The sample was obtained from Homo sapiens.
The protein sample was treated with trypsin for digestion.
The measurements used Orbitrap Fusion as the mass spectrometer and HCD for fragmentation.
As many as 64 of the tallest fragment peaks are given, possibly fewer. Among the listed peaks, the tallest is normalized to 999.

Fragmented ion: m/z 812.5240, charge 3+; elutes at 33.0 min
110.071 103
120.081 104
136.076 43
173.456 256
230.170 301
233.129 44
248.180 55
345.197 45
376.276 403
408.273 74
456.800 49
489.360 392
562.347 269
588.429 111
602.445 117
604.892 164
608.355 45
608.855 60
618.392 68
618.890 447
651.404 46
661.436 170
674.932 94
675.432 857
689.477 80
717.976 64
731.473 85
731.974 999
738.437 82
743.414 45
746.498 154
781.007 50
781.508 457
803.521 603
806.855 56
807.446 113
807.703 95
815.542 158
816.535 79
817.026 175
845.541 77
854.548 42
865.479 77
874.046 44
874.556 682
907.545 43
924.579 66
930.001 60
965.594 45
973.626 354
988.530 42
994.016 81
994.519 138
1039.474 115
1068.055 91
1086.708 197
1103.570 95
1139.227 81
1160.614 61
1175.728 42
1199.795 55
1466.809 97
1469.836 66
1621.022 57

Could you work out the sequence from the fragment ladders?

Charge 3+ and m/z 812.5240 put the neutral mass of the precursor at 2434.550 Da.

Starting from water plus a proton (19.018), the y series reads from the C-terminus:
y1 376.276: +357.258 = K(+229.16)
y2 489.360: +113.084 = L/I
y3 588.429: +99.069 = V
y4 689.477: +101.048 = T
y5 746.498: +57.021 = G
y6 803.521: +57.023 = G
y7 874.556: +71.035 = A
y8 973.626: +99.070 = V
y9 1086.708: +113.082 = L/I
y10 1199.795: +113.087 = L/I
y? 1621.022: +421.227 = an unresolved gap
Last y ion to whole peptide (MH+): 814.54 = an unresolved gap

Reading from the N-terminal end, the b series starts at a proton (1.007):
b1 345.197: +344.190 = D with the terminal +229.16
b3 815.542: +470.345 = possibly K(+229.16) + L/I

Partial sequence: [TMT6plex]-D{470.345}{421.227}LLVAGGTVLK[TMT6plex]. L = Leu or Ile.

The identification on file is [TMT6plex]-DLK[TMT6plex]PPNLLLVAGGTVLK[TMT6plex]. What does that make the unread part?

LK[TMT6plex] accounts for the 470.345 gap (calc. 470.342).
PPNL accounts for the 421.227 gap (calc. 421.233).
Total: 2434.550 Da calculated, 2434.550 Da from the precursor.

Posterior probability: 99%
Labelled peaks:
- 230.170: cleaved tag
- 345.197: b1
- 376.276: y1
- 408.273: b3++
- 456.800: b4++
- 489.360: y2
- 562.347: b6++
- 588.429: y3
- 618.890: b7++
- 675.432: b8++
- 689.477: y4
- 731.974: b9++
- 746.498: y5
- 781.508: b10++
- 803.521: y6
- 806.855: parent-NH3+++
- 815.542: b3
- 817.026: b11++
- 845.541: b12++
- 874.046: b13++
- 874.556: y7
- 924.579: b14++
- 965.594: b15-NH3++
- 973.626: y8
- 1086.708: y9
- 1199.795: y10
- 1621.022: y14